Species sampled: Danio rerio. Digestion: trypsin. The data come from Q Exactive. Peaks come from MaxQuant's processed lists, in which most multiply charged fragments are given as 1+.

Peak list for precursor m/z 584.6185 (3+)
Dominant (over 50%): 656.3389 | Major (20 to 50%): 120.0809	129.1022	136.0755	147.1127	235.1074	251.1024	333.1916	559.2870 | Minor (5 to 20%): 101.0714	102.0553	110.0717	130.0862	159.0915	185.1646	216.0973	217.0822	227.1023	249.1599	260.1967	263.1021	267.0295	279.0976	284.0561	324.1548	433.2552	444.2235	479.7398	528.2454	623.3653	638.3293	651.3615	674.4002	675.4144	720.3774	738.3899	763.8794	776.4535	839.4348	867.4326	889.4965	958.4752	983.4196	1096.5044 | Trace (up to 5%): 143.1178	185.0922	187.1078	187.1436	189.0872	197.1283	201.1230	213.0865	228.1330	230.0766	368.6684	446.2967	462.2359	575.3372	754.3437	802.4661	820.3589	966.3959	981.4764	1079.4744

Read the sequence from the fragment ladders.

Taking the precursor at m/z 584.6185 with its charge of 3+, we get a neutral mass of 1750.834 Da.

From the C-terminus, the y series, with water plus one proton (19.018) as its origin:
y1 147.1127: +128.0949 = K
y2 333.1916: +186.0789 = W
y3 462.2359: +129.0443 = E
y4 559.2870: +97.0511 = P
y5 656.3389: +97.0519 = P
From the final y ion to the whole peptide (MH+): 1095.50 = a gap, not read here

For the b series, read from the N-terminus and start from a proton (1.007):
b 433.2552: +432.2479 = a gap, not read here
b 651.3615: +218.1063 = a gap, perhaps A + F
b 738.3899: +87.0284 = S
b 867.4326: +129.0427 = E
b 981.4764: +114.0438 = N
b 1096.5044: +115.0280 = D

Combined: {432.2479}{218.1063}SENDPPEWK. These steps give only the mass of each gap.

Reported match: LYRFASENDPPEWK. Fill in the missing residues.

- LYR: calculated 432.249, observed 432.2479
- FA: calculated 218.106, observed 218.1063
Total: 1750.831 Da calculated, 1750.834 Da from the precursor.

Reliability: almost certain
Fragment ions: 656.3389 is y5, 136.0755 is Y immonium, 559.2870 is y4, 147.1127 is y1, 120.0809 is F immonium, 333.1916 is y2, 129.1022 is y1-18, 1096.5044 is b9, 867.4326 is b7, 623.3653 is a5, 130.0862 is y1-17, 651.3615 is b5, 738.3899 is b6, 102.0553 is E immonium, 227.1023 is internal-PE, 159.0915 is W immonium, 249.1599 is a2, 720.3774 is b6-18, 324.1548 is internal-PPE, 638.3293 is y5-18, 433.2552 is b3, 217.0822 is internal-SE, 839.4348 is a7, 444.2235 is y3-18, 1079.4744 is b9-17, 185.0922 is internal-DP-28, 981.4764 is b8, 189.0872 is internal-SE-28, 230.0766 is internal-ND, 213.0865 is internal-DP, 754.3437 is y6-17, 462.2359 is y3